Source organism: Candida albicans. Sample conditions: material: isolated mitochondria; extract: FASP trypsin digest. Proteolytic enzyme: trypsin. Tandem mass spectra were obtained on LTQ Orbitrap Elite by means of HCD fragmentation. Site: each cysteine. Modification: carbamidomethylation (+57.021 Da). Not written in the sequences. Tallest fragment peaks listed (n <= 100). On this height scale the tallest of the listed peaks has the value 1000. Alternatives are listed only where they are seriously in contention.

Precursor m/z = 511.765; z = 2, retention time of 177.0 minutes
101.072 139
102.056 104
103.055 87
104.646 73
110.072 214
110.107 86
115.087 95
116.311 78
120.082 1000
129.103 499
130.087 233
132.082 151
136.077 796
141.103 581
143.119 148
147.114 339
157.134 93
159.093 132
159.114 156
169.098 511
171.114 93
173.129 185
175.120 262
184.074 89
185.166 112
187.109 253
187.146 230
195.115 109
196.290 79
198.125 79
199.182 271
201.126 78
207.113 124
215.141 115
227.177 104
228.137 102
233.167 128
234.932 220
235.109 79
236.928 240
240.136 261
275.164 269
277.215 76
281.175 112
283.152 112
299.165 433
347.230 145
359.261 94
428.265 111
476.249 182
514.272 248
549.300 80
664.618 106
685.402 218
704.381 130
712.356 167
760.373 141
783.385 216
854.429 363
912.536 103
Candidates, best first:
#1 APAAYSDLSK (0.99)
Chemical formula: C45H71N11O16; Monoisotopic mass: 1021.5080 Da; Matched intensity: 36%; Protein's organism: Candida albicans; Observed mass: 1021.515 Da
What each peak is: 147.114: y1 | 347.230: y3 | 712.356: y6 | 783.385: y7 | 854.429: y8 | 476.249: y9^2+ | 169.098: b2 | 240.136: b3 | 129.103: y1-H2O | 130.087: y1-NH3 | 141.103: a2 | 136.077: immonium Y